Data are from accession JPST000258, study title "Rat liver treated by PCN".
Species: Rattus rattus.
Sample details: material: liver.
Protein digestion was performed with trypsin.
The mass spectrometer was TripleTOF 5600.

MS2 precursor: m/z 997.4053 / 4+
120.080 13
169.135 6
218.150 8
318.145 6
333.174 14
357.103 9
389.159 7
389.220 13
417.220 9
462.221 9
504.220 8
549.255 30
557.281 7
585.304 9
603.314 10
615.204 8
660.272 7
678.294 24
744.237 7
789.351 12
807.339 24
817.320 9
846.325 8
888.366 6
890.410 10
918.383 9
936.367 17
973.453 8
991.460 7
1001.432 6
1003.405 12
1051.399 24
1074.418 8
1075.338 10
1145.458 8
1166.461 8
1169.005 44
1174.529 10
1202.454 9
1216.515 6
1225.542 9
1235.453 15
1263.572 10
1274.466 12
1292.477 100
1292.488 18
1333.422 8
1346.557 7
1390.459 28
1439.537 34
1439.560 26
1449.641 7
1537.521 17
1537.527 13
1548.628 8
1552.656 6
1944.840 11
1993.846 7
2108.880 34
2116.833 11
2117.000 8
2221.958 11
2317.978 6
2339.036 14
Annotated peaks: Imm-F 120.080 | y2 218.150 | b3 318.145 | y3 333.174 | a4 389.220 | b4 417.220 | y4 462.221 | y5 549.255 | b6-H2O 585.304 | b6 603.314 | y6-H2O 660.272 | y6 678.294 | y7 807.339 | b9 890.410 | y8-H2O 918.383 | y8 936.367 | b10-H2O 973.453 | b10 991.460 | y9 1051.399 | b24++ 1169.005 | b13-H2O 1174.529 | b25++ 1225.542 | y11-H3PO4 1235.453 | b14 1263.572 | y12-H3PO4 1292.477 | y11 1333.422 | y12 1390.459 | y13-H3PO4 1439.537 | b16 1449.641 | y13 1537.521 | y14-H3PO4 1552.656 | b21 1993.846 | b22 2108.880 | b23 2221.958
Ranking:
  YGPVSVADTTGSGAADAKDDDDIDLFGS[Phospho]DDEEESEDAK [0.99]
Share of listed intensity explained: 67% | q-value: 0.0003 | From protein: Elongation factor 1-beta (Eef1b2, A6IPG1) | Location: 79-116 | Observed mass: 3985.592 Da